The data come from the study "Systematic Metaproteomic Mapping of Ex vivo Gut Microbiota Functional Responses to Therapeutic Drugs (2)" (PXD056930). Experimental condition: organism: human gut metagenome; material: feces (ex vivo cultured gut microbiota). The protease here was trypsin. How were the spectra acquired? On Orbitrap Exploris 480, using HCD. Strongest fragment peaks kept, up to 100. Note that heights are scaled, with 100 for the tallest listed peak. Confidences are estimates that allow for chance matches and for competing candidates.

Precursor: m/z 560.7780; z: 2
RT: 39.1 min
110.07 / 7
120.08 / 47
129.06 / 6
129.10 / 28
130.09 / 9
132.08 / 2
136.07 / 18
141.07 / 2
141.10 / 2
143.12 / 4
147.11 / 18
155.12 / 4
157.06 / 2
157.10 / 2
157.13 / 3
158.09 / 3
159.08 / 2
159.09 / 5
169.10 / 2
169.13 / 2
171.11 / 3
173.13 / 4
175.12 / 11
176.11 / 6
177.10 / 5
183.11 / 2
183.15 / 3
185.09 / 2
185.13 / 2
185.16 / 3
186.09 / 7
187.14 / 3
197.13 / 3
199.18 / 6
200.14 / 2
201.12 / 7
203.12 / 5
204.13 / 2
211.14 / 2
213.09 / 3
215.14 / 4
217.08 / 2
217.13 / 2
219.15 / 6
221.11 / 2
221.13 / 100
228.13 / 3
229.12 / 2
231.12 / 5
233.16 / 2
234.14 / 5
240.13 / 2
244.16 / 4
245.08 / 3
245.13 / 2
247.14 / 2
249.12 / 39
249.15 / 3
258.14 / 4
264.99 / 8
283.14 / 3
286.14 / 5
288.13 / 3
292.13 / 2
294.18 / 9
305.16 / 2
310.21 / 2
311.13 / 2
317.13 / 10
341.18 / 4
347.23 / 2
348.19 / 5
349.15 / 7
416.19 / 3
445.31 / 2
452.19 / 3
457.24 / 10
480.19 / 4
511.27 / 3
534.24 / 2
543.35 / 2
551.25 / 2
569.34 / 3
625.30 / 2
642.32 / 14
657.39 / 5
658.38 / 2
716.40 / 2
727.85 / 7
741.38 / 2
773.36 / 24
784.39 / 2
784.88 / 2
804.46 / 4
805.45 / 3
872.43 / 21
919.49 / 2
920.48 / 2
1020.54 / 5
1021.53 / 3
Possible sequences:
1) TFVMGQYFK [confident, 99%]
Elemental formula: C54H77N11O13S
Theoretical neutral mass: 1119.5423 Da
Precursor mass error: -0.8 ppm
Intensity explained: 60%
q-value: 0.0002
Precursor neutral mass: 1119.541 Da
Marked peaks:
147.11  y1
294.18  y2
457.24  y3
642.32  y5
773.36  y6
872.43  y7
249.12  b2
348.19  b3
129.10  y1-H2O
130.09  y1-NH3
625.30  y5-NH3
221.13  a2
186.09  internal GQ
219.15  internal FV-CO
247.14  internal FV
292.13  internal QY
317.13  internal MGQ
349.15  internal GQY
416.19  internal VMGQ
480.19  internal MGQY
120.08  immonium F
136.07  immonium Y